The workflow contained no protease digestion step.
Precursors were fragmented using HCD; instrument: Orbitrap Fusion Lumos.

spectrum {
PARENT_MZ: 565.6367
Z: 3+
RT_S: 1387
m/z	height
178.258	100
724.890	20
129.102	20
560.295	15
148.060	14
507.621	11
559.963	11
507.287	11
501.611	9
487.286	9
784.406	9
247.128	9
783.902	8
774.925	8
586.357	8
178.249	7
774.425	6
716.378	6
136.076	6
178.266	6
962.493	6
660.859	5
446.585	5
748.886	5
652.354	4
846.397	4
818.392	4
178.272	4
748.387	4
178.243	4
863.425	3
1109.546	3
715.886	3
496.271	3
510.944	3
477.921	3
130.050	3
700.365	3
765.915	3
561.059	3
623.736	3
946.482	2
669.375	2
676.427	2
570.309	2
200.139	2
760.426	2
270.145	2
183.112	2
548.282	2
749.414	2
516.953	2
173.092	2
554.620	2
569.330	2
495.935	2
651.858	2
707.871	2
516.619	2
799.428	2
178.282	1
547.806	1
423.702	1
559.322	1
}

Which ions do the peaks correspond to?
y1 +E 148.060; y2 +V 247.128; y7 818.392; y8 +K 946.482; y9 +Y 1109.546; y13 2+ 748.387; y14 2+ +A 783.902; b2 +KA 200.139; b5 +SSI 487.286; b6 +V 586.357; b7 +Y 749.414; b12 2+ 660.859; b13 2+ +Q 724.890; b14 2+ +V 774.425; y1-H2O 130.050; b2-NH3 183.112; b3-NH3 270.145; b6-NH3 569.330; b12-H2O 2+ 651.858; b12-NH3 2+ 652.354; b13-H2O 2+ 715.886; b13-NH3 2+ 716.378; b14-NH3 2+ 765.915; prec-NH3 3+ 559.963; Y immonium 136.076; prec-NH3 3+ isotope 560.295; y13 2+ isotope 748.886; b14 2+ isotope 774.925; y14 2+ isotope 784.406

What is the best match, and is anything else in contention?
KASSIVYKKEGEQVE
Match confidence: very high
Could also be: none in contention

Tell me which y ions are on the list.
y1, y2, y7, y8, y9, y13 and y14.

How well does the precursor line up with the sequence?
We calculate m/z 565.6368, so the error is -0.2 ppm.

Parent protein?
T-cell surface glycoprotein CD4 (CD4, P01730), residues 206 to 220.

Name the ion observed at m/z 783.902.
Ion y14 2+ is the peak at m/z 783.902: the last 14 residues (ASSIVYKKEGEQVE), charge 2+.